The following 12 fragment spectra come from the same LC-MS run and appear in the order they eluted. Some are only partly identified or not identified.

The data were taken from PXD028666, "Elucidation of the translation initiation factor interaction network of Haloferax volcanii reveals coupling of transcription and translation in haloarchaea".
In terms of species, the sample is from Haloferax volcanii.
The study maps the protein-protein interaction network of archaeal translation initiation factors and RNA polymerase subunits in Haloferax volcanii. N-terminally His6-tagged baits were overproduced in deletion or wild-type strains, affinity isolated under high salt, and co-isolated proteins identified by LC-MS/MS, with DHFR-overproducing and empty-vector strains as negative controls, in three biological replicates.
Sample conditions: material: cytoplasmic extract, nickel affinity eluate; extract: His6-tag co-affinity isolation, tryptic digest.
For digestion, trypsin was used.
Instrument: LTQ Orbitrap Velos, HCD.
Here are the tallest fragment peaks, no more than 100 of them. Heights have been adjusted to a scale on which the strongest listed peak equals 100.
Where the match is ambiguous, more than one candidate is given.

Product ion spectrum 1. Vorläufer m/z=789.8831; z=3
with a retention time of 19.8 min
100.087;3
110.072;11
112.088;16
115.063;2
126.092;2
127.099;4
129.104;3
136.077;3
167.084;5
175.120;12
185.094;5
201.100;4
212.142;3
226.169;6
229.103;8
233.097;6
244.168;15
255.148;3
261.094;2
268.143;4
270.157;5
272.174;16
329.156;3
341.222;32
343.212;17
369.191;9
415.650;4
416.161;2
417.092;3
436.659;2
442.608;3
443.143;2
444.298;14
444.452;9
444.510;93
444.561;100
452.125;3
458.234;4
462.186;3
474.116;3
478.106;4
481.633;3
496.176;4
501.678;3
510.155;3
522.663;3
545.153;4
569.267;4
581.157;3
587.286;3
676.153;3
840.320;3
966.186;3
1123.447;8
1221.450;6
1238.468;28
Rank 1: none found

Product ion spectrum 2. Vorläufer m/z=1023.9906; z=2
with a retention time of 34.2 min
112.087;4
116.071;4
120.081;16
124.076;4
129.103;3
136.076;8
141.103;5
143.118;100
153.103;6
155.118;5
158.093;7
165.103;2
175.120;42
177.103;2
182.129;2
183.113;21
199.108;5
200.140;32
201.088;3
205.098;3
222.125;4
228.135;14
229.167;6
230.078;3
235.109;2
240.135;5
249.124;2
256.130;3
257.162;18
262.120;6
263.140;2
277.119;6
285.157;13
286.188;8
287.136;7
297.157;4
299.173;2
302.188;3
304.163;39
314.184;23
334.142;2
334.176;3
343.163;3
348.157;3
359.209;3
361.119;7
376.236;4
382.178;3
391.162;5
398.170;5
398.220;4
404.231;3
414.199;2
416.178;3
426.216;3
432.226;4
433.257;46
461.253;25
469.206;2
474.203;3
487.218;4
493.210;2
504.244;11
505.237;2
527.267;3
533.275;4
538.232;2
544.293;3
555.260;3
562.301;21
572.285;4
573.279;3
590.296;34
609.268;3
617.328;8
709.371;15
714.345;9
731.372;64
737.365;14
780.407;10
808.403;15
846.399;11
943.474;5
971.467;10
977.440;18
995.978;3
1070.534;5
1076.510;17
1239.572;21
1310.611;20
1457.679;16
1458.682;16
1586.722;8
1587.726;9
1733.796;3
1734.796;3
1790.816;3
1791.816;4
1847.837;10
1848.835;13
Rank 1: none found

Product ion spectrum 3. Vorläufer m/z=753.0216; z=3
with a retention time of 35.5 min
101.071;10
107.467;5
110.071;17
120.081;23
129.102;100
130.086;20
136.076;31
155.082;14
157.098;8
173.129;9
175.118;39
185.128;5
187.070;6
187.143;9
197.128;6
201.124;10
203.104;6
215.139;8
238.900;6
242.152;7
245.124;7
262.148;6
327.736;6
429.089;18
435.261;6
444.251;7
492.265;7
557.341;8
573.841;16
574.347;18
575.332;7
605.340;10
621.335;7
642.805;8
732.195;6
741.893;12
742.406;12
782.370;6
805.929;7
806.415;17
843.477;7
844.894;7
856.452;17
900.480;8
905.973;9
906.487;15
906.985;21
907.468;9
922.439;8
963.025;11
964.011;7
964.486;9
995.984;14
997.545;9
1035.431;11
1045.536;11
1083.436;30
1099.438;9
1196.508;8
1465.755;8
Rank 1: TTFESMRDDLPGSAQIVM(+15.99)SR, high
PTMs: oxidation on M18
Formula: C93H153N27O34S2
Precursor mass error: -3.8 ppm
Species: Haloferax volcanii
Order not shown by the fragments: F3-D9, S13-Q15, I16-M18
Fragment assignments: {"175.118": "y1", "1083.436": "b9", "120.081": "immonium F", "101.071": "immonium Q", "907.468": "y8", "964.486": "y9", "900.480": "y9-CH4SO", "1196.508": "b10", "557.341": "y5-CH4SO", "621.335": "y5", "444.251": "y4-CH4SO", "245.124": "y2-NH3", "262.148": "y2", "203.104": "b2"}

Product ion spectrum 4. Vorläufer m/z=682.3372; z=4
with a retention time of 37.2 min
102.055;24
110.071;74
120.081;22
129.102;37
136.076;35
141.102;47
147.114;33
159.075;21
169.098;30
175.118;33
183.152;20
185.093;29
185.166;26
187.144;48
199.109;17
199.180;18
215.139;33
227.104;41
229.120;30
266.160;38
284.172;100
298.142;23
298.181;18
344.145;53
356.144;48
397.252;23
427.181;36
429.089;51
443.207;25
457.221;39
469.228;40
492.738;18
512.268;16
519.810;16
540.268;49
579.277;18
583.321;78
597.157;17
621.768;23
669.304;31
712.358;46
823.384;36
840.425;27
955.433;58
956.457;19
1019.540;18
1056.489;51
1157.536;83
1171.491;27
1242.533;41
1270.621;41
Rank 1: APEEIEMTLDDLVLTTDQEGEIHK, high
PTMs: none
Formula: C116H188N28O45S
Precursor mass error: +7.1 ppm
Order not shown by the fragments: A1-P2, M7-V13, G20-E21
Fragment assignments: {"284.172": "y2", "1157.536": "y10", "583.321": "y5", "110.071": "immonium H", "955.433": "y8", "344.145": "int. LDD", "1056.489": "y9", "540.268": "b5", "356.144": "int. PEE", "187.144": "int. TL-CO", "141.102": "a2", "712.358": "y6", "1270.621": "y11", "227.104": "int. PE", "469.228": "y8-H2O²⁺", "266.160": "y2-H2O", "129.102": "y1-H2O", "427.181": "b4", "823.384": "y7-NH3", "215.139": "int. TL", "147.114": "y1", "669.304": "b6", "229.120": "int. LD", "169.098": "b2", "840.425": "y7", "102.055": "immonium E", "397.252": "y3", "298.142": "b3", "579.277": "y10²⁺", "199.109": "int. PE-CO", "512.268": "a5"}

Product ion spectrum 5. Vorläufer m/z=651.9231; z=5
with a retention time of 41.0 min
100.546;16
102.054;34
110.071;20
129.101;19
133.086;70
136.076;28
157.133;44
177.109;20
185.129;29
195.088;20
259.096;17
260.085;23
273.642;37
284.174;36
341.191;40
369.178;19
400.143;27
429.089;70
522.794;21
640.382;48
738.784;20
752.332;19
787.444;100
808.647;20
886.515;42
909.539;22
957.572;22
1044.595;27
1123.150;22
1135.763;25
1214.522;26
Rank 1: AIEEGVAYLDAHEAVEDAEAGASAVFSVLGHK, low
Fragment assignments: {"787.444": "y7", "640.382": "y6", "157.133": "a2", "886.515": "y8", "341.191": "y3", "284.174": "y2", "102.054": "immonium E", "185.129": "b2", "136.076": "immonium Y", "1044.595": "y10", "522.794": "y10²⁺", "195.088": "int. GH", "110.071": "immonium H", "129.101": "y1-H2O"}

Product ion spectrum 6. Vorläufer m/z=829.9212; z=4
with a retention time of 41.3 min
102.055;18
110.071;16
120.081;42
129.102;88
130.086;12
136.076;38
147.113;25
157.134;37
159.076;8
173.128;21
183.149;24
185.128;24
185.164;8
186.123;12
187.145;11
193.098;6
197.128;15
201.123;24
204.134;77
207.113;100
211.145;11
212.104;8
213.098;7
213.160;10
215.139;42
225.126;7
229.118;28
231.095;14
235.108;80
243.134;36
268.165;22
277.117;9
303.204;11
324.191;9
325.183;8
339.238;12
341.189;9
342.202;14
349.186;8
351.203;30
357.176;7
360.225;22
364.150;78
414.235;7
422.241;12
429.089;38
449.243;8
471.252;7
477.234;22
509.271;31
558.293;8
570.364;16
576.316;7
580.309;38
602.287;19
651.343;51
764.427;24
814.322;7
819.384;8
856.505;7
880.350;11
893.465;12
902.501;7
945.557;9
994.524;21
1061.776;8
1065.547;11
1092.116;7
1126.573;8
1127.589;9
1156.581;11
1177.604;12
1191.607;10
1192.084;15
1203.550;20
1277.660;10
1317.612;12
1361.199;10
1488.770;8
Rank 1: SFELVEVNPILDEHNETATLATELAASAFGK, high
PTMs: none
Formula: C147H230N36O51
Precursor mass error: +1.4 ppm
Species: Haloferax volcanii
Order not shown by the fragments: S1-F2, V5-L20
Fragment assignments: {"207.113": "a2", "129.102": "y1-H2O", "235.108": "b2", "364.150": "b3", "204.134": "y2", "651.343": "y7", "120.081": "immonium F", "215.139": "int. TL", "580.309": "y6", "157.134": "int. LA-CO", "243.134": "int. EL", "509.271": "y5", "351.203": "y3", "229.118": "int. VE", "147.113": "y1", "183.149": "int. PI-CO", "185.128": "int. LA", "764.427": "y8", "201.123": "int. VE-CO", "477.234": "b4", "994.524": "y10", "102.055": "immonium E", "110.071": "immonium H", "197.128": "int. TL-H2O", "342.202": "int. ELV", "422.241": "y4", "130.086": "y1-NH3", "186.123": "y2-H2O", "893.465": "y9", "1065.547": "y11", "187.145": "int. TL-CO", "211.145": "int. PI", "213.160": "int. LV", "1191.607": "y23-NH3²⁺", "324.191": "int. ELV-H2O", "277.117": "int. FE", "212.104": "int. NP", "558.293": "b5-H2O", "185.164": "int. LV-CO", "159.076": "int. AS"}

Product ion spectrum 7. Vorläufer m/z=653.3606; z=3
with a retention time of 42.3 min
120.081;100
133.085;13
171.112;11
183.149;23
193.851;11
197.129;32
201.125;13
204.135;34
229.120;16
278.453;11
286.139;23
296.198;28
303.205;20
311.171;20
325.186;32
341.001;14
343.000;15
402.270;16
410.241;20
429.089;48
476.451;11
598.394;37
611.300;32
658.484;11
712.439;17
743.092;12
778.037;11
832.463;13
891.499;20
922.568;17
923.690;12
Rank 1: IDGLETLM(+15.99)FPLNPVVVGK, high
PTMs: oxidation on M8
Formula: C90H148N20O26S
Precursor mass error: +0.3 ppm
Species: Haloferax volcanii
Order not shown by the fragments: I1-D2, L4-F9, P10-L11, P13-V14, G17-K18
Fragment assignments: {"120.081": "immonium F", "598.394": "y6", "204.135": "y2", "197.129": "int. PV", "325.186": "int. PLN", "611.300": "b6-H2O", "296.198": "int. PVV", "286.139": "b3", "410.241": "int. NPVV", "303.205": "y3", "311.171": "int. NPV", "922.568": "y9", "712.439": "y7", "229.120": "b2", "402.270": "y4", "201.125": "a2", "171.112": "int. GL"}

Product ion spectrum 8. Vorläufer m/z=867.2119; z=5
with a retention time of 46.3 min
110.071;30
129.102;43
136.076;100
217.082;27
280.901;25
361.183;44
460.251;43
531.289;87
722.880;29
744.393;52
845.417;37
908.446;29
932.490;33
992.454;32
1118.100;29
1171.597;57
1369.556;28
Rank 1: LESEQVTGVLDLILSEMADAYAAGYVHADM(+15.99)SEYNVAVGER, low
Fragment assignments: {"136.076": "immonium Y", "531.289": "y5", "1171.597": "b11", "744.393": "y7", "361.183": "y3", "460.251": "y4", "992.454": "y18²⁺", "110.071": "immonium H", "217.082": "int. ES"}

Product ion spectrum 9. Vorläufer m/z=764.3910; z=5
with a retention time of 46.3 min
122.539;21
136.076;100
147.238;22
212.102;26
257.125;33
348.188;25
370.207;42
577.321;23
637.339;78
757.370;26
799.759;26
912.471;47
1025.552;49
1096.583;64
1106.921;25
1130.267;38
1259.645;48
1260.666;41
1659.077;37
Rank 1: AASVEEAVDIAASLDAETAYVIGGAAIYALFQPHLDR, low
Fragment assignments: {"136.076": "immonium Y", "637.339": "y5", "1096.583": "y9", "1025.552": "y8", "1259.645": "y10", "912.471": "y7", "257.125": "int. GGAA", "757.370": "b8", "212.102": "b3-H2O", "348.188": "int. AIY"}

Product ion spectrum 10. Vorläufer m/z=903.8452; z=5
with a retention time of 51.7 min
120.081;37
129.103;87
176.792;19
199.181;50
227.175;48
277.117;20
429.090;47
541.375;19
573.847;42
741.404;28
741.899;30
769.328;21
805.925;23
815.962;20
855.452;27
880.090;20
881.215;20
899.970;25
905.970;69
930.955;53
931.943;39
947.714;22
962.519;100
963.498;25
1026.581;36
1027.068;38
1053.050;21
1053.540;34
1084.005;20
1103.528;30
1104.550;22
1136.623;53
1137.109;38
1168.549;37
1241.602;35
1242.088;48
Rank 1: unidentified

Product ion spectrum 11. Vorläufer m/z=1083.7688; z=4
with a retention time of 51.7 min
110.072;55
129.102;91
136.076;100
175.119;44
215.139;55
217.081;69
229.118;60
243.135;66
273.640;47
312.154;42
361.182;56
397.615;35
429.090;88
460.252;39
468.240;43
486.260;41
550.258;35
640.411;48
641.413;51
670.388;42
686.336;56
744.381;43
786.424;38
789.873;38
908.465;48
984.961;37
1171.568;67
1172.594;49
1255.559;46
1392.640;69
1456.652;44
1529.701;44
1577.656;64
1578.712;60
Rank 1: LESEQVTGVLDLILSEMADAYAAGYVHADM(+15.99)SEYNVAVGER, low; else LESEQVTGVLDLILSEM(+15.99)ADAYAAGYVHADMSEYNVAVGER, very low
The fragments leave the site open.
Fragment assignments, assuming the first: {"136.076": "immonium Y", "1392.640": "y13-CH4SO", "1171.568": "b11", "243.135": "b2", "361.182": "y3", "686.336": "b6", "110.072": "immonium H", "215.139": "a2", "175.119": "y1", "1529.701": "y14-CH4SO", "1456.652": "y13", "312.154": "b3-H2O", "460.252": "y4"}

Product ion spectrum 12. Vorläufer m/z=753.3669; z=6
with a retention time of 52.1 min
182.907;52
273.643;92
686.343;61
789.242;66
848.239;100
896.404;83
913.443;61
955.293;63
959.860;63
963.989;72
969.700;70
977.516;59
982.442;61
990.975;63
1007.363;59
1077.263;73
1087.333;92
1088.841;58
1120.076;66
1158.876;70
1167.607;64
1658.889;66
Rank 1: not identified